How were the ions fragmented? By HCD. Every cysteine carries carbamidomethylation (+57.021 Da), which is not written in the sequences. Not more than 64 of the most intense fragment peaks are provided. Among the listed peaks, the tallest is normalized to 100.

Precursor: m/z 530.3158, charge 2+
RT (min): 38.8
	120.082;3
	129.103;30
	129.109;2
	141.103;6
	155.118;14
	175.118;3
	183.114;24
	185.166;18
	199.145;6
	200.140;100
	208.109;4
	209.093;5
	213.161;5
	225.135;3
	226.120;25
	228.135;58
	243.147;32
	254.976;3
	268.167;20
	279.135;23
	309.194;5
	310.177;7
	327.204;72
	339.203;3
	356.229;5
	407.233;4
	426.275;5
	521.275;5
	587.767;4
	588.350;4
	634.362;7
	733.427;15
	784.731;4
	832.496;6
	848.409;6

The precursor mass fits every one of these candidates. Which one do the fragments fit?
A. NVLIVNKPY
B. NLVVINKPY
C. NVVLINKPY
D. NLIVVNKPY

Answer: B
Matched b and y ions stand at 5 for A, 9 for B, 5 for C and 5 for D.

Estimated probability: 99%
Assignments: 279.135 = y2 +PY | 407.233 = y3 +K | 521.275 = y4 +N | 634.362 = y5 +I | 733.427 = y6 +V | 832.496 = y7 +V | 228.135 = b2 +NL | 327.204 = b3 +V | 426.275 = b4 +V | 309.194 = b3-H2O | 310.177 = b3-NH3 | 200.140 = a2 | 185.166 = int LV-CO | 199.145 = int VV | 213.161 = int LV | 243.147 = int NK | 356.229 = int INK